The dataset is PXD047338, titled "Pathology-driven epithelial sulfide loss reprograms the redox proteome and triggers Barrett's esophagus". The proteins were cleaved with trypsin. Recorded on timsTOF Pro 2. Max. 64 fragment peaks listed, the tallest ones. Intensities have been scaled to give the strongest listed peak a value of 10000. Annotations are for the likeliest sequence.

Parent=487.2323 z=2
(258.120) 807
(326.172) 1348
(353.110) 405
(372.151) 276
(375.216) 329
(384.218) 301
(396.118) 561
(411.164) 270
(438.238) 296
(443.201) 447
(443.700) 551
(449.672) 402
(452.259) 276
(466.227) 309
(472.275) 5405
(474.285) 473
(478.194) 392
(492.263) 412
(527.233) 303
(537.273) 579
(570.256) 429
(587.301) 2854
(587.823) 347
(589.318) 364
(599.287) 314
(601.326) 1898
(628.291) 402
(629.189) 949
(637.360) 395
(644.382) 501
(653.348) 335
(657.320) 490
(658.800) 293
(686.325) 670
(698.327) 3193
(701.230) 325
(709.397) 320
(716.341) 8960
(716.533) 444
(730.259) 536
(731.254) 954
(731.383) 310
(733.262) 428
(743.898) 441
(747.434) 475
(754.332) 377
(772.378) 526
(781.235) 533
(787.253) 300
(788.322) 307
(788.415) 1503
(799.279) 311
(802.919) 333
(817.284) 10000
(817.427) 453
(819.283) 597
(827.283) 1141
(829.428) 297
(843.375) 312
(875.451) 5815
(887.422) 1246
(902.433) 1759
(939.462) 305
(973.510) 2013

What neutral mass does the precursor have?
Taking the proton mass 1.00728 off the m/z and then multiplying by 2 gives 972.450 Da.

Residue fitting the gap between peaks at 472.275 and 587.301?
The two peaks differ by 115.026; this matches aspartate (D), residue mass 115.027.

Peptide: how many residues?
The peptide is 8 residues long.

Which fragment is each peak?
472.275 is y4; 587.301 is y5 +D; 716.341 is y6 +E; 902.433 is y7 +W; 258.120 is b2 +AW; 698.327 is b6; 443.201 is y7-NH3 2+; 326.172 is internal PVE

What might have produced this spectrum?
AWEDPVEK (confidence 99%)

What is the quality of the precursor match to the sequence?
Calculated m/z 487.2349 implies an error of -5.4 ppm.